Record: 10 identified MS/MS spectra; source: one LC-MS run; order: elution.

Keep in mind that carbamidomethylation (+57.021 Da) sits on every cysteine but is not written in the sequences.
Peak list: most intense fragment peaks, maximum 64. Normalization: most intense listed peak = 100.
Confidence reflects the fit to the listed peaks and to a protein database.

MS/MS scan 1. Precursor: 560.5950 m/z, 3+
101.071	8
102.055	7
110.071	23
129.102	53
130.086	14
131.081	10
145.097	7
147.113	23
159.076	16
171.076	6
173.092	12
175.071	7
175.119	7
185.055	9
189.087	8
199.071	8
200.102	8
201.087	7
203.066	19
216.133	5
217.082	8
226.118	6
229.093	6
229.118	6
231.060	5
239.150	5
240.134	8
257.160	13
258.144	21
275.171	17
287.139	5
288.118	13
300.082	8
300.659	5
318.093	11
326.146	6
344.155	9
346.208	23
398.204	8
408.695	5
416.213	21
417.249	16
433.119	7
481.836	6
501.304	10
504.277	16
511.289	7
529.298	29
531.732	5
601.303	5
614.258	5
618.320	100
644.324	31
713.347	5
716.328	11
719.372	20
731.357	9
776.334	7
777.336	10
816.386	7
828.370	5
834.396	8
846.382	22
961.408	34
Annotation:
147.113 y1
275.171 y2
346.208 y3
417.249 y4
504.277 y5
618.320 y7
719.372 y8
834.396 y9
776.334 y16^2+
216.133 b2
416.213 b4
529.298 b5
644.324 b6
731.357 b7
846.382 b8
961.408 b9
531.732 b10^2+
129.102 y1-H2O
130.086 y1-NH3
257.160 y2-H2O
258.144 y2-NH3
300.659 y7-H2O^2+
816.386 y9-H2O
408.695 y9-H2O^2+
398.204 b4-H2O
511.289 b5-H2O
713.347 b7-H2O
828.370 b8-H2O
501.304 a5
131.081 internal SA-CO
159.076 internal SA
173.092 internal AE-CO
175.071 internal DS-CO
185.055 internal DS-H2O
189.087 internal DT-CO
199.071 internal DT-H2O
200.102 internal AQ
201.087 internal AE
203.066 internal DS
217.082 internal DT
229.118 internal ID
231.060 internal DD
288.118 internal SAE
300.082 internal DSD-H2O
318.093 internal DSD
433.119 internal DSDD
101.071 imm(Q)
102.055 imm(E)
Sequences that fit:
1) KSAEIDSDDTGGSAAQK	99%

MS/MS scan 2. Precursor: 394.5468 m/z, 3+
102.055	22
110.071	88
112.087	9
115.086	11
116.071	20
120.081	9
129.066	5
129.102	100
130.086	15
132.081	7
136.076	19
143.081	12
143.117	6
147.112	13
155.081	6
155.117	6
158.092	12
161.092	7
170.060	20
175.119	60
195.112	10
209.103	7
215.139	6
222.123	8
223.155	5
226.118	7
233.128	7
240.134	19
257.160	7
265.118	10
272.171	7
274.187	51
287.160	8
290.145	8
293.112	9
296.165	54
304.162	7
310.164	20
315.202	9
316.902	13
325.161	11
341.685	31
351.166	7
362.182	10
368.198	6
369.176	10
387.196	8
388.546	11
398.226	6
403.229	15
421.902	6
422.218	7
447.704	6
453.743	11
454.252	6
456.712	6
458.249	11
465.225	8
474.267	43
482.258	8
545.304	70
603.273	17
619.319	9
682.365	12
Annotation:
175.119 y1
274.187 y2
403.229 y3
474.267 y4
545.304 y5
682.365 y6
341.685 y6^2+
398.226 y7^2+
158.092 y1-NH3
257.160 y2-NH3
453.743 y8-H2O^2+
240.134 b2-H2O
369.176 b3-H2O
482.258 b4-H2O
619.319 b5-H2O
310.164 b5-H2O^2+
102.055 a1
388.546 precursor-H2O^3+
115.086 internal AA-CO
143.081 internal AA
209.103 internal HA
110.071 imm(H)
112.087 imm(R-NH3)
Sequences that fit:
1) EKELHAAEVR	99%

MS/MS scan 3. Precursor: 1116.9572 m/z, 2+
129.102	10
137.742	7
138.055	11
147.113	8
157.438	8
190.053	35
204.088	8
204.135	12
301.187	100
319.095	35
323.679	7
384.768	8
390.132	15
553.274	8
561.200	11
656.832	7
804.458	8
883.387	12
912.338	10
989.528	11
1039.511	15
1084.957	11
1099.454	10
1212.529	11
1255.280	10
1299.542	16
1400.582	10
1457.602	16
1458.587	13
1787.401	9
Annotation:
147.113 y1
204.135 y2
301.187 y3
553.274 y5
883.387 y8
1212.529 y12
1299.542 y13
1400.582 y14
1457.602 y15
190.053 b1
319.095 b2
390.132 b3
561.200 b5
129.102 y1-H2O
1084.957 precursor-CH4SO^2+
Sequences that fit:
1) [+42.0106]-M[+15.9949]EANGSQGTSGSANDSQHDPGK	99%

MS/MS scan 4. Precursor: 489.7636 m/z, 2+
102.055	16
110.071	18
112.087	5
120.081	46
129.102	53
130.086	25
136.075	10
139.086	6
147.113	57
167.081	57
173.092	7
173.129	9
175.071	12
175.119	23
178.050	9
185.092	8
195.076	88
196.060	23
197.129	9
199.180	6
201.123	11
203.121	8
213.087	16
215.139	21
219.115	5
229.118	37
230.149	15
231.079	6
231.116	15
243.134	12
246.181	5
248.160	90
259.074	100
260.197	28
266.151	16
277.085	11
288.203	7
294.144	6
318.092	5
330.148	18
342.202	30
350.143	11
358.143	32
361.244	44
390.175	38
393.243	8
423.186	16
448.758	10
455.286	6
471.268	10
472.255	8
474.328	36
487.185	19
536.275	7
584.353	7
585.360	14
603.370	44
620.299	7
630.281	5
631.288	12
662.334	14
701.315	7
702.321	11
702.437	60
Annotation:
147.113 y1
248.160 y2
361.244 y3
474.328 y4
603.370 y5
702.437 y6
277.085 b2
129.102 y1-H2O
130.086 y1-NH3
230.149 y2-H2O
585.360 y5-H2O
213.087 b2-CH4SO
259.074 b2-H2O
358.143 b3-H2O
487.185 b4-H2O
102.055 a1
197.129 internal IT-H2O
201.123 internal VE-CO
215.139 internal IT
229.118 internal VE
243.134 internal EI
342.202 internal VEI
455.286 internal VEII
Sequences that fit:
1) EM[+15.9949]VEIITK	99%

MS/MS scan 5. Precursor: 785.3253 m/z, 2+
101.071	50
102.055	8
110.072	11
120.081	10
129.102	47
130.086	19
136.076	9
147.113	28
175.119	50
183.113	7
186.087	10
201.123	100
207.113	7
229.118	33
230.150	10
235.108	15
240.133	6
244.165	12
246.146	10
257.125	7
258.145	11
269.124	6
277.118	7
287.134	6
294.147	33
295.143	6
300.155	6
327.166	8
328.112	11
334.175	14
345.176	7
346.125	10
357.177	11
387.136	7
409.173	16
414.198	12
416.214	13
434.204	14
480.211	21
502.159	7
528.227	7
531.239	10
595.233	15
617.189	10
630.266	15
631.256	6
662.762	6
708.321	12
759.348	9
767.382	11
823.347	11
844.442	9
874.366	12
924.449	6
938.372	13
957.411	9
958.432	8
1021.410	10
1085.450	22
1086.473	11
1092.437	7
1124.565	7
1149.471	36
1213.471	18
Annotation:
147.113 y1
294.147 y2
409.173 y3
480.211 y4
595.233 y5
708.321 y6
823.347 y7
938.372 y8
1213.471 y11
229.118 b2
357.177 b3
414.198 b4
129.102 y1-H2O
130.086 y1-NH3
230.150 y2-CH4SO
277.118 y2-NH3
345.176 y3-CH4SO
416.214 y4-CH4SO
531.239 y5-CH4SO
759.348 y7-CH4SO
1021.410 y9-CH4SO
1149.471 y11-CH4SO
662.762 y12-NH3^2+
201.123 a2
257.125 internal QGA
300.155 internal LDA
101.071 imm(Q)
Sequences that fit:
1) DLQGAM[+15.9949]DDLDADM[+15.9949]K	99%

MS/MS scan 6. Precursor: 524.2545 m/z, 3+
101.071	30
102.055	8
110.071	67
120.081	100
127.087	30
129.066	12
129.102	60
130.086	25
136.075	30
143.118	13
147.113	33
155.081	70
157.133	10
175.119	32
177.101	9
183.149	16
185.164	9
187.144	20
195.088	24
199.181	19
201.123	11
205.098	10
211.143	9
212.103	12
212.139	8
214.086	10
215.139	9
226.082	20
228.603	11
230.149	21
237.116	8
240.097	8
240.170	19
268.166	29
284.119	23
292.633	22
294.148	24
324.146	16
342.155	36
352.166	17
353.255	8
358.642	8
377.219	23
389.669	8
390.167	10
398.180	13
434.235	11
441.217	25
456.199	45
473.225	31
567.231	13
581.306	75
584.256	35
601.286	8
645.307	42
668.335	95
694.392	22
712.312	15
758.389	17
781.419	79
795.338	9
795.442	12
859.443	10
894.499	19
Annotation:
147.113 y1
294.148 y2
441.217 y3
645.307 y5
758.389 y6
859.443 y7
195.088 b2
342.155 b3
456.199 b4
228.603 b4^2+
584.256 b5
292.633 b5^2+
712.312 b6
129.102 y1-H2O
130.086 y1-NH3
230.149 y2-CH4SO
377.219 y3-CH4SO
694.392 y6-CH4SO
795.442 y7-CH4SO
324.146 b3-H2O
567.231 b5-NH3
284.119 b5-NH3^2+
398.180 b7-H2O^2+
352.166 internal GFF
101.071 imm(Q)
110.071 imm(H)
120.081 imm(F)
Sequences that fit:
1) HGFNQQTLGFFM[+15.9949]K	99%
Probably mixed in: GPILSFASTR/2 at m/z 524.79, with b2 155.081, y1 175.119, b3 268.166, y4 434.235, y5 581.306, y6 668.335, y7 781.419, y8 894.499

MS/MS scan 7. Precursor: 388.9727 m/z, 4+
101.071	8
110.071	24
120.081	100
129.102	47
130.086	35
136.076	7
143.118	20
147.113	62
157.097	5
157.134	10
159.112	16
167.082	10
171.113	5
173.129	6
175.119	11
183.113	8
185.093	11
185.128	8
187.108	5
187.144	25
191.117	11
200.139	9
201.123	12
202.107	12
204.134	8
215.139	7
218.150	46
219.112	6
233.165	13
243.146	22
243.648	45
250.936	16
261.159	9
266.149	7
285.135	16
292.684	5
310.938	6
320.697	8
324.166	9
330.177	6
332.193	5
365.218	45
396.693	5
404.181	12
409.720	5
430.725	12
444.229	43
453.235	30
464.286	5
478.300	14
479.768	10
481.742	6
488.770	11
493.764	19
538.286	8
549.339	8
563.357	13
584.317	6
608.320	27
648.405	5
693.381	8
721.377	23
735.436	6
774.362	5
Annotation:
147.113 y1
218.150 y2
365.218 y3
183.113 y3^2+
478.300 y4
549.339 y5
648.405 y6
735.436 y7
201.123 b2
584.317 b5
721.377 b6
409.720 b7^2+
453.235 b8^2+
538.286 b10^2+
129.102 y1-H2O
130.086 y1-NH3
200.139 y2-H2O
444.229 b8-H2O^2+
493.764 b9-H2O^2+
173.129 a2
693.381 a6
143.118 internal VA-CO
157.097 internal PS-CO
157.134 internal AL-CO
159.112 internal SV-CO
167.082 internal PS-H2O
171.113 internal VA
185.093 internal PS
185.128 internal AL
187.108 internal SV
191.117 internal FA-CO
219.112 internal FA
233.165 internal LF-CO
261.159 internal LF
285.135 internal HF
324.166 internal SVH
332.193 internal ALF
110.071 imm(H)
120.081 imm(F)
Sequences that fit:
1) LSVHFHPSVALFAK	99%

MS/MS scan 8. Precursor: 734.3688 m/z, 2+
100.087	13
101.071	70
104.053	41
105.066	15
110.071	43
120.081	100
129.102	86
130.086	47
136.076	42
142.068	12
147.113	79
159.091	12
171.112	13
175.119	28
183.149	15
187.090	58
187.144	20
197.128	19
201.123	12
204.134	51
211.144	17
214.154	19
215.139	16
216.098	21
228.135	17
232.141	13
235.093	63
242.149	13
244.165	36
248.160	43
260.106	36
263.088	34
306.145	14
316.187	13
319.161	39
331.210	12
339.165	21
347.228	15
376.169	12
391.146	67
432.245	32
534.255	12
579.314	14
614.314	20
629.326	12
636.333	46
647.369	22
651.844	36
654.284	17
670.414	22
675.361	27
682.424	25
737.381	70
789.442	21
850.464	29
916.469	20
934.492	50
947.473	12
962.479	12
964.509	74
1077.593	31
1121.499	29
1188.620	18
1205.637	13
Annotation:
147.113 y1
204.134 y2
636.333 y6
216.098 b2
129.102 y1-H2O
130.086 y1-NH3
101.071 a1
104.053 imm(M)
120.081 imm(F)
Sequences that fit:
1) QSVGNKSMSFPTGK	90%

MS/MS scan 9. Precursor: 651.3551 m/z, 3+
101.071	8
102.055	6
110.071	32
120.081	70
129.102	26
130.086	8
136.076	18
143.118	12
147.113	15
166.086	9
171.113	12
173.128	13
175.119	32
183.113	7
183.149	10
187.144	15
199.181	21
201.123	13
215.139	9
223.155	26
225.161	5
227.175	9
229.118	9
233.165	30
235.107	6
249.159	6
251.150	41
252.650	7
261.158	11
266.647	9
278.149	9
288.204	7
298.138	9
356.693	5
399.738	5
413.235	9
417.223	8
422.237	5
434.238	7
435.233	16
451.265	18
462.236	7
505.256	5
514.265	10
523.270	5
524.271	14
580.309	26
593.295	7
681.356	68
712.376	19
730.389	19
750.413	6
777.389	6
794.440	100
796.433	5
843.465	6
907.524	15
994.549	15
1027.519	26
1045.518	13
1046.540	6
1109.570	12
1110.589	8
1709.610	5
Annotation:
175.119 y1
288.204 y2
451.265 y3
580.309 y4
681.356 y5
794.440 y6
907.524 y7
994.549 y8
1109.570 y9
251.150 b2
435.233 b4
266.647 b5^2+
730.389 b7
843.465 b8
422.237 b8^2+
1045.518 b10
523.270 b10^2+
434.238 y3-NH3
750.413 y13-H2O^2+
417.223 b4-H2O
712.376 b7-H2O
356.693 b7-H2O^2+
413.235 b8-H2O^2+
1027.519 b10-H2O
514.265 b10-H2O^2+
223.155 a2
173.128 internal SI-CO
183.113 internal SI-H2O
187.144 internal TL-CO
199.181 internal II-CO
201.123 internal SI
215.139 internal TL
227.175 internal II
229.118 internal LD
524.271 internal PPTLD
102.055 imm(E)
110.071 imm(H)
136.076 imm(Y)
Sequences that fit:
1) HLPSPPTLDSIITEYLR	99%

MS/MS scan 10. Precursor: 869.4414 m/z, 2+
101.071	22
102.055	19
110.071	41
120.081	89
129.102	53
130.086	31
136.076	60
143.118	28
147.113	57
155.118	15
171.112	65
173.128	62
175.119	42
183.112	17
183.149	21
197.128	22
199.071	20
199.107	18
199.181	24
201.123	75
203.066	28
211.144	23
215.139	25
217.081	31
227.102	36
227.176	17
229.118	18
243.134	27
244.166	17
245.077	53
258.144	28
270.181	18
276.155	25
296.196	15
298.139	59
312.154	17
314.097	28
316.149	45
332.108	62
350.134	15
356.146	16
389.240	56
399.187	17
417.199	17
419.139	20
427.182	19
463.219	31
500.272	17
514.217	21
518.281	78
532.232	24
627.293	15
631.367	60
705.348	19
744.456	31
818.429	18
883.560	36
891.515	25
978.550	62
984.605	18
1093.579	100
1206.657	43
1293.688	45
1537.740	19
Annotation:
147.113 y1
276.155 y2
389.240 y3
518.281 y4
631.367 y5
744.456 y6
891.515 y7
978.550 y8
1093.579 y9
1206.657 y10
1293.688 y11
1537.740 y13
201.123 b2
316.149 b3
532.232 b5
129.102 y1-H2O
130.086 y1-NH3
258.144 y2-H2O
500.272 y4-H2O
183.112 b2-H2O
298.139 b3-H2O
427.182 b4-H2O
514.217 b5-H2O
627.293 b6-H2O
173.128 a2
199.071 internal ES-H2O
199.181 internal LI-CO
203.066 internal SD
215.139 internal IE-CO
217.081 internal ES
227.176 internal LI
229.118 internal LD
243.134 internal IE
245.077 internal DE
314.097 internal SDE-H2O
332.108 internal SDE
350.134 internal DSF
419.139 internal SDES
463.219 internal LDSF
102.055 imm(E)
120.081 imm(F)
Sequences that fit:
1) LSDESLDSFLIELEK	99%

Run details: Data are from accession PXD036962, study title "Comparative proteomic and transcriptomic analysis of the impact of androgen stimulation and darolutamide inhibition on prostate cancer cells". This one is from Homo sapiens. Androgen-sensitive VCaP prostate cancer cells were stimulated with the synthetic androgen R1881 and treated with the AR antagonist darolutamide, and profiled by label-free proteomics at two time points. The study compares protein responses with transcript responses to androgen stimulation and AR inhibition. Sample conditions: strain: VCaP; material: prostate cancer cell line. The proteins were cleaved with trypsin. Instrument = Q Exactive Plus; fragmentation = HCD.